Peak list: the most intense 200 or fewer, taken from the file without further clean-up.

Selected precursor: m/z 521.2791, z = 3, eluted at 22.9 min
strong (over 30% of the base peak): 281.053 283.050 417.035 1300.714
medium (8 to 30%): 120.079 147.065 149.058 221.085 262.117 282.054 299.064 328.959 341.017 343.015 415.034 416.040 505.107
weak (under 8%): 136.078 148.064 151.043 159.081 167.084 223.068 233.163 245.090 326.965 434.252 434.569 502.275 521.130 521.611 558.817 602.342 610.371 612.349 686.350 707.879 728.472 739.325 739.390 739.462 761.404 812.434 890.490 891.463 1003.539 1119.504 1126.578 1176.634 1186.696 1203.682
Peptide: FNPSLLEDTEKLR [confident]
PTMs: none
Molecular formula: C69H112N18O23
Calculated monoisotopic mass: 1560.8148 Da
Share of listed intensity explained: 15%
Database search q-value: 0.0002
Observed mass: 1560.815 Da
Assignments: immonium F at 120.079; b2-17 at 245.090; b2 at 262.117; y8^2+ at 502.275; y9^2+ at 558.817; y10^2+ at 602.342; y12^2+ at 707.879; y6 at 761.404; y8 at 1003.539; y11 at 1300.714

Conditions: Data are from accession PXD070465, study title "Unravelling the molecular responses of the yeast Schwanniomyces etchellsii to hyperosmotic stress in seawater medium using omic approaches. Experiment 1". Experimental condition: organism: Schwanniomyces etchellsii; strain: CECT 11406; material: yeast cells. Proteins were proteolysed with trypsin. Instrument | TripleTOF 6600+.